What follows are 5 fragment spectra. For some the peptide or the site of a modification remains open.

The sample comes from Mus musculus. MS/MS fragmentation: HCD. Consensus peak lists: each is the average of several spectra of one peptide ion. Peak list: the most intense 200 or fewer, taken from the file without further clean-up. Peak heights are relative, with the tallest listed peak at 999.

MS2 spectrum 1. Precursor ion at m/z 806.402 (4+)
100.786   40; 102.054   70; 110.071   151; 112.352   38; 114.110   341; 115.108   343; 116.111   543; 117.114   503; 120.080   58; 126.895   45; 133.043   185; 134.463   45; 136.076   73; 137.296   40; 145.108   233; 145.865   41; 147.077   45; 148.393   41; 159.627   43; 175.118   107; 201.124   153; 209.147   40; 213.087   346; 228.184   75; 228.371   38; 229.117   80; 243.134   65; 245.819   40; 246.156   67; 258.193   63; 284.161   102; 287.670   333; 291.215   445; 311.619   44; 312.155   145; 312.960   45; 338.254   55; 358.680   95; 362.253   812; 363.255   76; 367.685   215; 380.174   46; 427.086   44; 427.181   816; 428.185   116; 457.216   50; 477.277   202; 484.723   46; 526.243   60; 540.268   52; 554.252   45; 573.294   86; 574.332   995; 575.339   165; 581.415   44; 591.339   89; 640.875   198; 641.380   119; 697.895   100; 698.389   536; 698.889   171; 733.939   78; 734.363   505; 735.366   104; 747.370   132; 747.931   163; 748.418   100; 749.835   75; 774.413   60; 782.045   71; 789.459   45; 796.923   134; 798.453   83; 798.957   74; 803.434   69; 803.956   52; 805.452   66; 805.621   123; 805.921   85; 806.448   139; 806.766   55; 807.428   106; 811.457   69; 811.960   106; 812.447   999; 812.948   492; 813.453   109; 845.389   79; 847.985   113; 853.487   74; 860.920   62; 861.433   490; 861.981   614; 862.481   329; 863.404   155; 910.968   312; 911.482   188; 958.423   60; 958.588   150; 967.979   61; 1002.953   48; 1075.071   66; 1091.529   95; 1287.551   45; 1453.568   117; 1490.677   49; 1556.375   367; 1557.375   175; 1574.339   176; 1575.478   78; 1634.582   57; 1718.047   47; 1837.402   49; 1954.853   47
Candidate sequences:
#1 [iTRAQ4plex]-LEGELK[iTRAQ4plex]GPS[Phospho]VDVEVPDVDLEC[Carbamidomethyl]PDAK[iTRAQ4plex]	firm
Peaks accounted for: 812.447 (b13-H3PO4++), 574.332 (y4+), 427.181 (int. PDVD), 362.253 (y2+), 861.981 (b14-H3PO4++), 116.111 (reporter ion), 698.389 (b11-H3PO4++), 734.363 (y5+), 117.114 (reporter ion), 812.948 (b13-H3PO4++ isotope), 861.433 (b13++), 291.215 (y1+), 213.087 (int. PD), 115.108 (reporter ion), 114.110 (reporter ion), 287.670 (y4++), 862.481 (b14-H3PO4++ isotope), 910.968 (b14++), 145.108 (intact tag), 367.685 (y5++), 477.277 (y3+), 640.875 (b10-H3PO4++), 911.482 (b14++ isotope), 133.043 (C(cam) immonium), 698.889 (b11-H3PO4++ isotope), 575.339 (y4+ isotope), 747.931 (b12-H3PO4++), 863.404 (y6+), 201.124 (int. VE-CO), 958.588 (b6+), 312.155 (int. VPD), 747.370 (b11++), 641.380 (b10-H3PO4++ isotope), 428.185 (int. PDVD isotope), 813.453 (b13-H3PO4++ 2nd isotope), 735.366 (y5+ isotope), 358.680 (y5-H2O++), 591.339 (b9-H3PO4++), 573.294 (b4+), 229.117 (int. VE), 845.389 (y6-H2O+), 363.255 (y2+ isotope), 102.054 (E immonium), 1075.071 (b18-H3PO4++), 243.134 (int. EL), 258.193 (b1+), 540.268 (int. PDVDL)

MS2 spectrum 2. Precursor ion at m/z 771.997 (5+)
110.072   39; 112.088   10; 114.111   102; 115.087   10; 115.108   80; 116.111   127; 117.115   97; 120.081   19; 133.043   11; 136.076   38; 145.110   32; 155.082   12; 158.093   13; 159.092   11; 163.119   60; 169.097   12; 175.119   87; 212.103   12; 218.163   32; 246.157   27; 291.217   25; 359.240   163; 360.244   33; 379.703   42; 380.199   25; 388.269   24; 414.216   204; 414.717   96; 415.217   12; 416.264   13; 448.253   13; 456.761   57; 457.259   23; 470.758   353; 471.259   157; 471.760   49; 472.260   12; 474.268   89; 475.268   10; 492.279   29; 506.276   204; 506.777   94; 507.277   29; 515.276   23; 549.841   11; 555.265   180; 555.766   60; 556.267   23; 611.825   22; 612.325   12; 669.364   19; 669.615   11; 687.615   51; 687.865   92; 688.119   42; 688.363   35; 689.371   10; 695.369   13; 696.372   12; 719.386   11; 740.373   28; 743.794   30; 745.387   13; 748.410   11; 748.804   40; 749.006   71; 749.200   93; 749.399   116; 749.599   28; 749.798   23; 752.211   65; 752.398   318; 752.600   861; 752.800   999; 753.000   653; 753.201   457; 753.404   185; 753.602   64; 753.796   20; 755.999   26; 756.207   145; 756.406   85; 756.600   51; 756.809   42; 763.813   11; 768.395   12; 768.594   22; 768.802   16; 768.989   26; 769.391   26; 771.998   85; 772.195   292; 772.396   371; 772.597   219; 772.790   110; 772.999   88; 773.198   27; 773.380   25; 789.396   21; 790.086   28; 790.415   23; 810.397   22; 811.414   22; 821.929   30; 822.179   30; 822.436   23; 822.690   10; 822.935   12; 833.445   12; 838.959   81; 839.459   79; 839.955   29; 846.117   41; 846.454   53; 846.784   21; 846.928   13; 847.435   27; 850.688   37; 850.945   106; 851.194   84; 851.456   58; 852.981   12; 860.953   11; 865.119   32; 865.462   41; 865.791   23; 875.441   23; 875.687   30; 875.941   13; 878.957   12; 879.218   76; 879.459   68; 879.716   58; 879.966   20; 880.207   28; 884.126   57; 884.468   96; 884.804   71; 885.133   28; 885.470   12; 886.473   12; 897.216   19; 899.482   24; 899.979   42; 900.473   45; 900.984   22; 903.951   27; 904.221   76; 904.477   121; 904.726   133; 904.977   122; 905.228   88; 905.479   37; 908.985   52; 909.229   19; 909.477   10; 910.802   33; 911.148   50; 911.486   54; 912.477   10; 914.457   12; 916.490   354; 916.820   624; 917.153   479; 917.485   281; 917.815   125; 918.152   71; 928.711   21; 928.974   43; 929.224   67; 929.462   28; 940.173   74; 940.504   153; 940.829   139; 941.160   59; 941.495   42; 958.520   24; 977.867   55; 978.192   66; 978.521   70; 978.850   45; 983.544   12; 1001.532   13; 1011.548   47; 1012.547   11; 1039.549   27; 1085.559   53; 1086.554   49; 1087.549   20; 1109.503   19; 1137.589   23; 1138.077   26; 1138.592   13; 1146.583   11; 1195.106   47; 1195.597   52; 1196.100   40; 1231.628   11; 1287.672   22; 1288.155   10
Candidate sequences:
#1 [iTRAQ4plex]-TGGQRNS[Phospho]LAPGGPAC[Carbamidomethyl]LYVRPAAPVRPAQSLDDLAR	fair
#2 [iTRAQ4plex]-T[Phospho]GGQRNSLAPGGPAC[Carbamidomethyl]LYVRPAAPVRPAQSLDDLAR	speculative
These differ only in where the modification sits.
Protein match: Rho GTPase-activating protein 27 (Arhgap27, A2AB59)
Peaks accounted for under the best match: 752.800 (prec-H3PO4^5 2nd isotope), 752.600 (prec-H3PO4^5 isotope), 753.000 (prec-H3PO4^5 3rd isotope), 916.820 (y26+++ isotope), 917.153 (y26+++ 2nd isotope), 772.396 (prec^5 2nd isotope), 916.490 (y26+++), 470.758 (b8-H3PO4++), 752.398 (prec-H3PO4^5), 772.195 (prec^5 isotope), 917.485 (y26+++ 3rd isotope), 772.597 (prec^5 3rd isotope), 506.276 (b9-H3PO4++), 414.216 (b7-H3PO4++), 555.265 (b9++), 359.240 (y3+), 471.259 (b8-H3PO4++ isotope), 940.504 (b8-H3PO4+), 116.111 (reporter ion), 114.111 (reporter ion), 117.115 (reporter ion), 884.468 (y25+++ isotope), 414.717 (b7-H3PO4++ isotope), 506.777 (b9-H3PO4++ isotope), 474.268 (y4+), 175.119 (y1+), 771.998 (prec^5), 838.959 (y16++), 115.108 (reporter ion), 839.459 (y16++ isotope), 940.173 (y27+++), 884.804 (y25+++ 2nd isotope), 978.521 (y28+++ 2nd isotope), 978.192 (y28+++ isotope), 555.766 (b9++ isotope), 884.126 (y25+++), 977.867 (y28+++), 1085.559 (y10+), 846.454 (y23+++ isotope), 471.760 (b8-H3PO4++ 2nd isotope), 1086.554 (y10+ isotope), 1011.548 (b9-H3PO4+), 978.850 (y28+++ 3rd isotope), 941.495 (b8-H3PO4+ isotope), 379.703 (b6++), 846.117 (y23+++), 865.462 (y24+++ isotope), 136.076 (Y immonium), 360.244 (y3+ isotope), 145.110 (intact tag), 865.119 (y24+++), 218.163 (a1+), 507.277 (b9-H3PO4++ 2nd isotope), 839.955 (y16++ 2nd isotope), 740.373 (b6-H2O+), 885.133 (y25+++ 3rd isotope), 790.086 (y21+++), 1039.549 (y19-NH3++), 246.157 (b1+), 380.199 (int. PGGPA), 899.482 (y8-H2O+), 556.267 (b9++ 2nd isotope), 865.791 (y24+++ 2nd isotope), 790.415 (y21+++ isotope), 611.825 (b12-H3PO4++), 768.594 (prec-NH3^5), 846.784 (y23+++ 2nd isotope), 789.396 (y7+), 1087.549 (y10+ 2nd isotope), 1109.503 (b9+), 768.802 (prec-NH3^5 isotope), 158.093 (y1-NH3+), 212.103 (int. PGG), 472.260 (b8-H3PO4++ 3rd isotope), 612.325 (b12-H3PO4++ isotope), 768.395 (prec-H2O^5), 415.217 (b7-H3PO4++ 2nd isotope), 1012.547 (b9-H3PO4+ isotope), 719.386 (y13++), 133.043 (C(cam) immonium), 1288.155 (y24-H2O++), 112.088 (R-NH3 immonium), 475.268 (y4+ isotope)

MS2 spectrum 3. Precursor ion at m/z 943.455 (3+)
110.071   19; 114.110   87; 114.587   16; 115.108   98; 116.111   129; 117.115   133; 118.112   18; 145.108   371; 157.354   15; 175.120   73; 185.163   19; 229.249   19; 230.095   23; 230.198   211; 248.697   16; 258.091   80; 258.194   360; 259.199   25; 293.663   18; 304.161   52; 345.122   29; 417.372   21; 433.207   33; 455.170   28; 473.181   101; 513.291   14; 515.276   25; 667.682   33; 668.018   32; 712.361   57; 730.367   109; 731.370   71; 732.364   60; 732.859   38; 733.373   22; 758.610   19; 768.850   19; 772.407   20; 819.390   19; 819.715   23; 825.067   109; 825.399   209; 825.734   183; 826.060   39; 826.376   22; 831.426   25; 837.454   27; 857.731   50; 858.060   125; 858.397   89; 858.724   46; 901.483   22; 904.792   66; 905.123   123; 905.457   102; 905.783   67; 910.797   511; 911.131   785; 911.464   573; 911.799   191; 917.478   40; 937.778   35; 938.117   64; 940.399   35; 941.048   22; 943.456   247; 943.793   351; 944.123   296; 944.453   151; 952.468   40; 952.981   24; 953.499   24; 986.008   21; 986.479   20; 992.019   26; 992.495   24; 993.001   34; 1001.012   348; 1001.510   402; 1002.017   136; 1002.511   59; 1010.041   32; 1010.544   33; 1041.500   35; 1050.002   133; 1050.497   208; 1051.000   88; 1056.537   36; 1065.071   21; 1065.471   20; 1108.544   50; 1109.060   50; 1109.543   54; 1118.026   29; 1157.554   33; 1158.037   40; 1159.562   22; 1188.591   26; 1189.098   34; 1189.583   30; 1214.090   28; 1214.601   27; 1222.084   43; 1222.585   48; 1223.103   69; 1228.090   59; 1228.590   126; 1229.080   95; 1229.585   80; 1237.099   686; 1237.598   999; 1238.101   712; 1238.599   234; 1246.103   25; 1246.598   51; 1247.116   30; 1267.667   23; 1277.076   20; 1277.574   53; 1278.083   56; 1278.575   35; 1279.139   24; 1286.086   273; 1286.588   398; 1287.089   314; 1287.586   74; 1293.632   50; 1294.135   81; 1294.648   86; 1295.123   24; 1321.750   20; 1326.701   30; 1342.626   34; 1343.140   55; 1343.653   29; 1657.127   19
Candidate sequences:
#1 [iTRAQ4plex]-IPC[Carbamidomethyl]SQPPTIEHGSINLPRSS[Phospho]EER	tentative
#2 [iTRAQ4plex]-IPC[Carbamidomethyl]SQPPTIEHGSINLPRS[Phospho]SEER	tentative
These differ only in where the modification sits.
Protein match: Complement factor H (Cfh, P06909)
Peaks accounted for under the best match: 1237.598 (y22-H3PO4++ isotope), 911.131 (prec-H3PO4+++ isotope), 1238.101 (y22-H3PO4++ 2nd isotope), 1237.099 (y22-H3PO4++), 911.464 (prec-H3PO4+++ 2nd isotope), 910.797 (prec-H3PO4+++), 1001.510 (y18-H3PO4++ isotope), 1286.588 (y22++ isotope), 145.108 (intact tag), 258.194 (b1+), 943.793 (prec+++ isotope), 1001.012 (y18-H3PO4++), 1287.089 (y22++ 2nd isotope), 944.123 (prec+++ 2nd isotope), 1286.086 (y22++), 943.456 (prec+++), 1238.599 (y22-H3PO4++ 3rd isotope), 230.198 (a1+), 1050.497 (y18++ isotope), 911.799 (prec-H3PO4+++ 3rd isotope), 944.453 (prec+++ 3rd isotope), 1002.017 (y18-H3PO4++ 2nd isotope), 1050.002 (y18++), 117.115 (reporter ion), 116.111 (reporter ion), 858.060 (y22+++ isotope), 730.367 (b5+), 473.181 (int. PC[Carbamidomethyl]SQ), 115.108 (reporter ion), 858.397 (y22+++ 2nd isotope), 1051.000 (y18++ 2nd isotope), 114.110 (reporter ion), 258.091 (int. PC[Carbamidomethyl]), 1287.586 (y22++ 3rd isotope), 175.120 (y1+), 731.370 (b5+ isotope), 938.117 (prec-NH3+++ isotope), 732.364 (y13-H3PO4++), 1002.511 (y18-H3PO4++ 3rd isotope), 712.361 (b5-H2O+), 1278.083 (y22-NH3++ isotope), 1277.574 (y22-NH3++), 304.161 (y2+), 857.731 (y22+++), 1109.060 (y20-H3PO4++ isotope), 1108.544 (y20-H3PO4++), 858.724 (y22+++ 3rd isotope), 1158.037 (y20++ isotope), 952.468 (y17-H3PO4++), 732.859 (y13-H3PO4++ isotope), 937.778 (prec-NH3+++), 1041.500 (y18-NH3++), 1278.575 (y22-NH3++ 2nd isotope), 940.399 (y7+), 1189.098 (y21-H3PO4++ isotope), 433.207 (y3+), 1157.554 (y20++), 1189.583 (b20-H2O++), 1326.701 (y12-H3PO4+), 345.122 (int. PC[Carbamidomethyl]S), 1188.591 (y21-H3PO4++), 259.199 (b1+ isotope), 831.426 (b14++), 515.276 (b3+), 952.981 (y17-H3PO4++ isotope), 230.095 (int. PC[Carbamidomethyl]-CO), 1267.667 (b10+), 733.373 (y13-H3PO4++ 2nd isotope), 1277.076 (y22-H2O++), 110.071 (H immonium)

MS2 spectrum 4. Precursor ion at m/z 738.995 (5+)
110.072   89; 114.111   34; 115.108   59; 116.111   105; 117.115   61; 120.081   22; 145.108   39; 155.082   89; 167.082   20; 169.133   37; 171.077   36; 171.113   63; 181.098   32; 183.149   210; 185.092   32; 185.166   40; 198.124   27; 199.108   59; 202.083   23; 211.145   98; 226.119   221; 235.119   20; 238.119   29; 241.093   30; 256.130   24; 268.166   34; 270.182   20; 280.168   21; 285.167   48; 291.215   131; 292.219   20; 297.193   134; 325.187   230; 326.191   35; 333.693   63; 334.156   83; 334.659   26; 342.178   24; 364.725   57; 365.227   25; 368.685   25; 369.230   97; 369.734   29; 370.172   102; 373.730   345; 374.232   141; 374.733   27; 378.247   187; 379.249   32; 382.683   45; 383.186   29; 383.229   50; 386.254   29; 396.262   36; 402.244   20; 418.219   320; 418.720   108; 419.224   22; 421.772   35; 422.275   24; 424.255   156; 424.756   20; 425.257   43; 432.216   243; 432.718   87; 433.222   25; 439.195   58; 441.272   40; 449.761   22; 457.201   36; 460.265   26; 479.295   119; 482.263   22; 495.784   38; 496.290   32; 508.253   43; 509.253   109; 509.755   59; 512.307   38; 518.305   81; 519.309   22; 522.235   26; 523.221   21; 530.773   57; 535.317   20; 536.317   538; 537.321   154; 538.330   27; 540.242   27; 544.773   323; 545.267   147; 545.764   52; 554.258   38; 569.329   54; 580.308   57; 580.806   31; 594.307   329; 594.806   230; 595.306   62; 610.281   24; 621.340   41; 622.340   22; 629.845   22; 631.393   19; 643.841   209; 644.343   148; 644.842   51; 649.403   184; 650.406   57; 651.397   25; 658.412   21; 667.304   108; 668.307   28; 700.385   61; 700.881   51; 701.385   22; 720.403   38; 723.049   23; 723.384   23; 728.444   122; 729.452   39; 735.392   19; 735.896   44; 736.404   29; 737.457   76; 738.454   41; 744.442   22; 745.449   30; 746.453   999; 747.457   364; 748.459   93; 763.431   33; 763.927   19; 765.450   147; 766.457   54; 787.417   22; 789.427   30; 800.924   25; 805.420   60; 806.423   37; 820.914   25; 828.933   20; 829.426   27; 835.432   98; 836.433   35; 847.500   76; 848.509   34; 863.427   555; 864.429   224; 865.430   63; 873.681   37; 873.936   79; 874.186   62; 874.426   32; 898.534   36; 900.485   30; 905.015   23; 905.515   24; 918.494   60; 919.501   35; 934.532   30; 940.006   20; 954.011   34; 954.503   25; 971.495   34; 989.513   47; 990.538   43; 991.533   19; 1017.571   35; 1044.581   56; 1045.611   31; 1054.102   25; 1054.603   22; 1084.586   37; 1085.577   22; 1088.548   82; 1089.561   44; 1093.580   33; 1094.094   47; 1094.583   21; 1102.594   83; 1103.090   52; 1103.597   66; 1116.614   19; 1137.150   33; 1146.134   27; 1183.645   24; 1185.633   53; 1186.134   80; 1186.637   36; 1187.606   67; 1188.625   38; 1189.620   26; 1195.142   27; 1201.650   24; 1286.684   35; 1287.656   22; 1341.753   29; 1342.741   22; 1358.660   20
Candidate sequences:
#1 [iTRAQ4plex]-RAS[Phospho]AGPVPGAVVIAEGLHPSLPSPTGNSTPLGTSK[iTRAQ4plex]	firm
Protein match: TBC1 domain family member 10B (Tbc1d10b, Q8BHL3)
Peaks accounted for: 746.453 (y6+), 863.427 (b7+), 536.317 (y4+), 747.457 (y6+ isotope), 373.730 (y6++), 594.307 (b11++), 544.773 (b10++), 432.216 (b7++), 325.187 (int. AGPV), 594.806 (b11++ isotope), 864.429 (b7+ isotope), 226.119 (int. AGP), 183.149 (int. LP-CO), 643.841 (b12++), 378.247 (y2+), 649.403 (y5+), 424.255 (y7++), 537.321 (y4+ isotope), 644.343 (b12++ isotope), 765.450 (b7-H3PO4+), 545.267 (b10++ isotope), 374.232 (y6++ isotope), 291.215 (y1+), 728.444 (y6-H2O+), 479.295 (y3+), 509.253 (b9++), 667.304 (b5+), 116.111 (reporter ion), 370.172 (int. PTGN), 211.145 (int. LP), 835.432 (a7+), 748.459 (y6+ 2nd isotope), 110.072 (H immonium), 155.082 (int. GP), 432.718 (b7++ isotope), 1102.594 (b21++), 334.156 (b5++), 1088.548 (b10+), 518.305 (y4-H2O+), 1186.134 (b23-H2O++ isotope), 847.500 (y7+), 1187.606 (b11+), 1103.597 (b21++ 2nd isotope), 865.430 (b7+ 2nd isotope), 333.693 (b6-H3PO4++), 171.113 (int. AV), 595.306 (b11++ 2nd isotope), 700.385 (b13++), 117.115 (reporter ion), 509.755 (b9++ isotope), 199.108 (int. PT), 115.108 (reporter ion), 364.725 (y6-H2O++), 650.406 (y5+ isotope), 766.457 (b7-H3PO4+ isotope), 569.329 (b5-H3PO4+), 1185.633 (b23-H2O++), 1103.090 (b21++ isotope), 545.764 (b10++ 2nd isotope), 700.881 (b13++ isotope), 644.842 (b12++ 2nd isotope), 383.229 (b7-H3PO4++), 285.167 (b5-H3PO4++), 1094.094 (b21-H2O++ isotope), 382.683 (b6++), 1089.561 (b10+ isotope), 735.896 (b14++), 441.272 (b3-H3PO4+), 145.108 (intact tag), 729.452 (y6-H2O+ isotope), 495.784 (b10-H3PO4++), 512.307 (b4-H3PO4+), 1188.625 (y11-H2O+), 554.258 (int. PSPTGN), 1186.637 (b23-H2O++ 2nd isotope), 457.201 (int. PTGNS), 836.433 (a7+ isotope), 1286.684 (b12+), 326.191 (int. AGPV isotope), 268.166 (int. PLG), 954.011 (b18++), 114.111 (reporter ion), 848.509 (y7+ isotope), 1093.580 (b21-H2O++), 185.092 (int. PS), 181.098 (int. PT-H2O), 379.249 (y2+ isotope), 496.290 (b10-H3PO4++ isotope), 934.532 (y8+), 736.404 (b14++ isotope), 383.186 (b6++ isotope), 238.119 (int. PTG-H2O), 668.307 (b5+ isotope), 374.733 (y6++ 2nd isotope), 538.330 (y4+ 2nd isotope), 829.426 (b16++ isotope), 334.659 (b5++ isotope), 1189.620 (y11-H2O+ isotope), 460.265 (b9-H3PO4++), 365.227 (y6-H2O++ isotope), 433.222 (b7++ 2nd isotope), 954.503 (b18++ isotope), 651.397 (b13-H3PO4++), 610.281 (b4+), 905.515 (b18-H3PO4++ isotope), 256.130 (int. PTG), 202.083 (int. NS), 905.015 (b18-H3PO4++), 519.309 (y4-H2O+ isotope), 701.385 (b13++ 2nd isotope), 482.263 (int. PSLPS), 1094.583 (b21-H2O++ 2nd isotope), 424.756 (y7++ isotope), 167.082 (int. PS-H2O), 235.119 (int. HP), 270.182 (int. AVV), 828.933 (b16++), 292.219 (y1+ isotope), 631.393 (y5-H2O+), 735.392 (b21+++)

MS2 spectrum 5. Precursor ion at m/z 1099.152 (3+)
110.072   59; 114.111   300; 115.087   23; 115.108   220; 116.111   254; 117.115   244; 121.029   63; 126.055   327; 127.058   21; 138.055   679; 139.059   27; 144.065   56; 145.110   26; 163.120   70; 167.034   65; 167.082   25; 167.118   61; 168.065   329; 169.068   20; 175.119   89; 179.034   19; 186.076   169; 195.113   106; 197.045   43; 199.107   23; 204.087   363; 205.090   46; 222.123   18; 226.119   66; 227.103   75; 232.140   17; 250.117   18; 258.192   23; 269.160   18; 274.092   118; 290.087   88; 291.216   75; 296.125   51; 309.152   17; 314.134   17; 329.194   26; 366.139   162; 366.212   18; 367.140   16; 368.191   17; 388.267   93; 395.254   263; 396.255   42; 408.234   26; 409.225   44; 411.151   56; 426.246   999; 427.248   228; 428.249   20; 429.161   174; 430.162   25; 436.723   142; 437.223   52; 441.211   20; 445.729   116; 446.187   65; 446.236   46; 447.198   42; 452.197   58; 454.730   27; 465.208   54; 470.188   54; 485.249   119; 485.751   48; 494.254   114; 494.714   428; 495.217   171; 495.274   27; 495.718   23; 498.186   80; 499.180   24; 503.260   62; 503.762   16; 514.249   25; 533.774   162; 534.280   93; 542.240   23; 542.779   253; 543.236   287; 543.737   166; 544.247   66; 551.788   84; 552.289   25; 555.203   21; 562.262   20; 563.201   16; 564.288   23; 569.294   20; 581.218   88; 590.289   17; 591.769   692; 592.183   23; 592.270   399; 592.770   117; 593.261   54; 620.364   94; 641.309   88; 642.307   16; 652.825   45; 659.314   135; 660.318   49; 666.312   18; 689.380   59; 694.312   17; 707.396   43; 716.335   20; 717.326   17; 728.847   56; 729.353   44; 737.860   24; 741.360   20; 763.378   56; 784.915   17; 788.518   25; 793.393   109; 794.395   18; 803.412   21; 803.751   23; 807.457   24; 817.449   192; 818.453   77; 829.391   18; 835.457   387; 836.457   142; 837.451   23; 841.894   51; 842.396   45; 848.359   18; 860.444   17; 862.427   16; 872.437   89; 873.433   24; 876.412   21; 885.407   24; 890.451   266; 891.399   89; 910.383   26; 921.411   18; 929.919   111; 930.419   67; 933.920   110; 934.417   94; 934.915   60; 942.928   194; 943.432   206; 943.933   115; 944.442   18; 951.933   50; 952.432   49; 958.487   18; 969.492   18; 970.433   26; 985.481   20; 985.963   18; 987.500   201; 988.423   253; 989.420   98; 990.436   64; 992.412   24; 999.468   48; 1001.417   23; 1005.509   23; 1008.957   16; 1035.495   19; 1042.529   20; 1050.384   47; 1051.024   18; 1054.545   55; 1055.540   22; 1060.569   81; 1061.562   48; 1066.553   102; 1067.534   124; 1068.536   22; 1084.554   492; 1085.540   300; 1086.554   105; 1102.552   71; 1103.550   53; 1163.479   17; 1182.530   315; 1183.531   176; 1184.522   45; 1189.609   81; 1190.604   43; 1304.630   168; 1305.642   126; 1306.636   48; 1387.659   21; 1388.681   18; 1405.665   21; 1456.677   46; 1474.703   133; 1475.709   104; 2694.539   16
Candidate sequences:
#1 [iTRAQ4plex]-IHPQSQPQEDTS[Phospho]PESDIPPPPNSS[Phospho]PPGR	fair
#2 [iTRAQ4plex]-IHPQSQPQEDTSPES[Phospho]DIPPPPNSS[Phospho]PPGR	speculative
#3 [iTRAQ4plex]-IHPQSQPQEDT[Phospho]SPESDIPPPPNSS[Phospho]PPGR	speculative
These differ only in where the modification sits.
Protein match: Neutrophil cytosol factor 2 (Ncf2, O70145)
Peaks accounted for under the best match: 426.246 (y4+), 591.769 (y11++), 1084.554 (y11-H3PO4+), 494.714 (y9++), 592.270 (y11++ isotope), 835.457 (b6+), 1182.530 (y11+), 114.111 (reporter ion), 1085.540 (y11-H3PO4+ isotope), 543.236 (y10++), 890.451 (y9-H3PO4+), 395.254 (b2+), 116.111 (reporter ion), 542.779 (y11-H3PO4++), 988.423 (y9+), 117.115 (reporter ion), 427.248 (y4+ isotope), 115.108 (reporter ion), 987.500 (y10-H3PO4+), 817.449 (b6-H2O+), 1183.531 (y11+ isotope), 429.161 (int. PESD), 495.217 (y9++ isotope), 1304.630 (b10+), 543.737 (y10++ isotope), 836.457 (b6+ isotope), 1474.703 (b12-H3PO4+), 1305.642 (b10+ isotope), 592.770 (y11++ 2nd isotope), 445.729 (y9-H3PO4++), 494.254 (y10-H3PO4++), 793.393 (y8-H3PO4+), 195.113 (int. PP), 1086.554 (y11-H3PO4+ 2nd isotope), 1475.709 (b12-H3PO4+ isotope), 989.420 (y9+ isotope), 620.364 (b4+), 175.119 (y1+), 1060.569 (b8+), 1189.609 (b9+), 818.453 (b6-H2O+ isotope), 227.103 (int. PE), 226.119 (int. PQ), 544.247 (y10++ 2nd isotope), 446.187 (y8++), 990.436 (y9+ 2nd isotope), 503.260 (int. PPPPN), 167.118 (int. PP-CO), 689.380 (b5-H2O+), 110.072 (H immonium), 593.261 (y11++ 3rd isotope), 470.188 (int. PQED), 296.125 (int. PES-H2O), 951.933 (b16-H3PO4++), 952.432 (b16-H3PO4++ isotope), 1306.636 (b10+ 2nd isotope), 1061.562 (b8+ isotope), 446.236 (y9-H3PO4++ isotope), 1184.522 (y11+ 2nd isotope), 652.825 (b10++), 409.225 (y4-NH3+), 707.396 (b5+), 1190.604 (b9+ isotope), 396.255 (b2+ isotope), 495.274 (y5-H3PO4+), 408.234 (y4-H2O+), 145.110 (intact tag), 329.194 (y3+), 430.162 (int. PESD isotope), 737.860 (b12-H3PO4++), 807.457 (a6+), 992.412 (b16-NH3++), 495.718 (y9++ 2nd isotope), 258.192 (b1+), 542.240 (int. PESDI), 199.107 (int. PE-CO), 837.451 (b6+ 2nd isotope), 1387.659 (b11-H2O+), 1405.665 (b11+), 428.249 (y4+ 2nd isotope), 441.211 (int. PQSQ), 794.395 (y8-H3PO4+ isotope), 666.312 (int. PQSQPQ), 1388.681 (b11-H2O+ isotope), 314.134 (int. PES), 309.152 (int. PPN), 590.289 (int. PPPPNS), 232.140 (y2+)